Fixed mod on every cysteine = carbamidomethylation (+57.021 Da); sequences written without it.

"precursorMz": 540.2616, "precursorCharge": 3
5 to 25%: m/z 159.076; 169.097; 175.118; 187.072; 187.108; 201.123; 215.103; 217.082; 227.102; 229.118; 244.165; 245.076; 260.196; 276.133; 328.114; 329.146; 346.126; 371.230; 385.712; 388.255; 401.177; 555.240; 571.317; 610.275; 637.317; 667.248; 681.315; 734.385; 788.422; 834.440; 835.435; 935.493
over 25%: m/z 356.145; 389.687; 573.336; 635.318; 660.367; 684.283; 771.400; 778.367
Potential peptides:
- VDNPEEFQSGQQLK, probability 99%
Modified residues: none | Chemical formula: C69H107N19O26 | Mass error: -0.3 ppm | Intensity explained: 56% | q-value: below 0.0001 | Protein match: Large ribosomal subunit protein uL3 (rplC, O66431) | Residues whose order the peaks leave open: V1-D2, P4-E5, G10-Q11, L13-K14
Assignments:
- a2, 187.11
- b2, 215.10
- internal-PE, 227.10
- y2, 260.20
- internal-FQ, 276.13
- b3, 329.15
- internal-PEE, 356.15
- y3-17, 371.23
- y7-18(2+), 385.71
- y3, 388.26
- internal-QSGQ, 401.18
- b5, 555.24
- y5, 573.34
- y6, 660.37
- b6, 684.28
- y7-17, 771.40
- y7, 788.42
- y8, 935.49

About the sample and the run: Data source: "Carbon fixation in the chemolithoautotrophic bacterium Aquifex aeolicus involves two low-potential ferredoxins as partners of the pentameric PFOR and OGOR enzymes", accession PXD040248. The sample originates from Aquifex aeolicus. Conditions of this sample: strain: VF5; material: cells; medium: SME mineral medium with thiosulfate under H2/CO2; time: late exponential phase; extract: total protein extract (5% SDS), S-Trap digestion. Digestion protease: trypsin. Acquired on Q Exactive with HCD.